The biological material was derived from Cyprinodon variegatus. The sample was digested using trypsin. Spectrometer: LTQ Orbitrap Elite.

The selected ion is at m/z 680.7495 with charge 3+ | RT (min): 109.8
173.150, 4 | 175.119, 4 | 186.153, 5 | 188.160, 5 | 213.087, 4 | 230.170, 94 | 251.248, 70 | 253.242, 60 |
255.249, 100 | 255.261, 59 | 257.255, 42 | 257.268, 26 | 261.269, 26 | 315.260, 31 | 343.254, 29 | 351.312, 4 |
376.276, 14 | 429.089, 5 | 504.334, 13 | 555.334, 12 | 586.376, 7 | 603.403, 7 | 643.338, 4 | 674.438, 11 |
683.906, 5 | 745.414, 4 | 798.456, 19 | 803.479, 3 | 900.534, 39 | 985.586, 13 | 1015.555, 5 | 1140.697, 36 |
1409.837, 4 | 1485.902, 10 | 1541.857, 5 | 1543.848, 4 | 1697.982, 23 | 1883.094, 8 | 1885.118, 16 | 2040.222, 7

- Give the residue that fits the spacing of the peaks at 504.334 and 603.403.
  Observed difference: 99.069. Matching residue: valine (V). Residue mass: 99.068.

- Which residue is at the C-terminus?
  Residue: lysine (K).

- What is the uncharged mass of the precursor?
  Take the m/z, subtract 1.00728, multiply what remains by 3, and you get 2039.227 Da.

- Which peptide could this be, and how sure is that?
  #1 (+229.16)-LPDLK(+229.16)DPEAVQK(+229.16): 0.99

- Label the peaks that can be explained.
  376.276 y(1), 504.334 y(2), 603.403 y(3), 674.438 y(4), 803.479 y(5), 900.534 y(6), 1015.555 y(7), 1485.902 y(9), 1697.982 y(11), 343.254 b(1), 555.334 b(3), 1140.697 b(6), 683.906 b(8)²⁺, 586.376 y(3)-NH3, 315.260 a(1), 2040.222 precursor, 798.456 internal PDLK(+229.16)D, 230.170 whole tag

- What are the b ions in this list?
  b1, b3, b6 and b8.